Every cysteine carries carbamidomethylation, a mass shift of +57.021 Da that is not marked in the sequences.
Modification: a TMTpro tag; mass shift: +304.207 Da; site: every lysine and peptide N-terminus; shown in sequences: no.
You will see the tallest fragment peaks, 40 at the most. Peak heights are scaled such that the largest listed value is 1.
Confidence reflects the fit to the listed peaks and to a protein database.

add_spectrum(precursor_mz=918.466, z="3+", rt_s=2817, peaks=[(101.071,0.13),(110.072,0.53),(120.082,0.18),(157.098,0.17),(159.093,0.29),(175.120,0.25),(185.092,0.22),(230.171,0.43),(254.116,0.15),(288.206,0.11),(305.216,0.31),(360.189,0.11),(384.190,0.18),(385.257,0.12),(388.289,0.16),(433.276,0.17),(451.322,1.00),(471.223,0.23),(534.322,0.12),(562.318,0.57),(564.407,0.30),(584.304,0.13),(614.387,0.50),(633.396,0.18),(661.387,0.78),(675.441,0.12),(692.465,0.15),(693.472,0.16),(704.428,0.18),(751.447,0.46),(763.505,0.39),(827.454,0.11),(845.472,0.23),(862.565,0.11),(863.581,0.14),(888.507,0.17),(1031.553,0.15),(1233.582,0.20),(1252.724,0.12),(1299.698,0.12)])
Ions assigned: y1 at 451.32; b3 at 661.39; b2 at 562.32; H immonium at 110.07; y2 at 614.39; y3 at 751.45; whole tag at 305.22; W immonium at 159.09; b5 at 845.47; PS internal at 185.09; F immonium at 120.08; a3 at 633.40; PS-CO internal at 157.10; b1 at 433.28; y4 at 888.51; b6 at 1031.55; Q immonium at 101.07; a2 at 534.32; b5-H2O at 827.45
Ranking:
  QEVPSWLENMAFEHHYK (90%)
Modified residues: only the fixed ones | Monoisotopic mass: 2752.3929 Da | Matched intensity: 62% | Cleavages seen: 9 of 16 | Precursor neutral mass: 2752.376 Da

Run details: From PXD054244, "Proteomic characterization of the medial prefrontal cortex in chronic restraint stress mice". This sample is of Mus musculus origin. The sample: material: medial prefrontal cortex. Cleaved with trypsin. Instrument of acquisition: Orbitrap Fusion Lumos.